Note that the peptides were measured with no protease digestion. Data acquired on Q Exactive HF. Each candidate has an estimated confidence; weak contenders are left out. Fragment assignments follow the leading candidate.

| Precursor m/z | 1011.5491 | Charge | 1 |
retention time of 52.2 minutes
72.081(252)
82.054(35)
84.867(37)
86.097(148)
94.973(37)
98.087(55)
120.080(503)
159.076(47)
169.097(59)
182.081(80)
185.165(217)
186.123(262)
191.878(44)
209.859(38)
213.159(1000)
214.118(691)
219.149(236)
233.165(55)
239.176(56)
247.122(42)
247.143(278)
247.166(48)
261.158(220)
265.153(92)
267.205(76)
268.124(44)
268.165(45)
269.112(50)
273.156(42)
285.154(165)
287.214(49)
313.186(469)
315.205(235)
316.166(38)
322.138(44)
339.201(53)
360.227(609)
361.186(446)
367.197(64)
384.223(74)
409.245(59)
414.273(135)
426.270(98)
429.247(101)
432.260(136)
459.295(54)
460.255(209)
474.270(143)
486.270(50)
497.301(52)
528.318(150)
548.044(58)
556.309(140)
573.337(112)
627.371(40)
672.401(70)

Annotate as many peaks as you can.
182.081 = y1; 269.112 = y2; 213.159 = b2; 360.227 = b3; 459.295 = b4; 573.337 = b5; 672.401 = b6; 322.138 = y3-H2O; 556.309 = b5-NH3; 185.165 = a2; 285.154 = internal NVA; 313.186 = internal VNV; 361.186 = internal FVN; 384.223 = internal VNVA; 460.255 = internal FVNV; 474.270 = internal LFVN; 72.081 = Imm-V; 86.097 = Imm-L/I; 120.080 = Imm-F

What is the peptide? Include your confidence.
VLFVNVASY
Estimated probability: 99%

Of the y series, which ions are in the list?
y1 and y2.

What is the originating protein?
Glutathione peroxidase 3 (GPX3, P22352), residues 64 to 72.